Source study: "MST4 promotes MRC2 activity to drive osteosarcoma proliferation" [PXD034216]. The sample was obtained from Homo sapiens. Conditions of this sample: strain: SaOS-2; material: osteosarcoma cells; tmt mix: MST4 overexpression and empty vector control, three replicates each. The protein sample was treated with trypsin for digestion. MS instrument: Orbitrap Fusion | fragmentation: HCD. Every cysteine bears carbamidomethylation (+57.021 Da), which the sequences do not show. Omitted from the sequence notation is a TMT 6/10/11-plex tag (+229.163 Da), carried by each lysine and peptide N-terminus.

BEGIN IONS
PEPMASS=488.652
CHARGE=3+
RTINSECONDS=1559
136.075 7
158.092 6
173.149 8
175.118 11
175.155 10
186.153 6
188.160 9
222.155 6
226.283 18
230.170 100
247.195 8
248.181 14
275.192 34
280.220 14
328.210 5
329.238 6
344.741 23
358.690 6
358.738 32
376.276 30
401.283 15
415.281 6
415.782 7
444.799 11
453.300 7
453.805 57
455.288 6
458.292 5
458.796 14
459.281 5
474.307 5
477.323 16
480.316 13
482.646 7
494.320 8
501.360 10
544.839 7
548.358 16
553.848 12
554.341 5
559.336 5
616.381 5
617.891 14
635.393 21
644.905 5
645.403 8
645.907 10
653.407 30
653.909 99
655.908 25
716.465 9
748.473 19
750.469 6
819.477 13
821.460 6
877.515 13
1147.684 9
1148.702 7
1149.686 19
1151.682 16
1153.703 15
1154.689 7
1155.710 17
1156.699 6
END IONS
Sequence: KELSATK (prob. 50%) or KEISATK (prob. 50%)
Matched peaks (top candidate): 376.276 y1, 477.323 y2, 548.358 y3, 635.393 y4, 748.473 y5, 877.515 y6, 716.465 b2, 358.738 b2++, 415.281 b3++, 458.796 b4++, 494.320 b5++, 544.839 b6++, 482.646 parent-H2O+++, 230.170 intact tag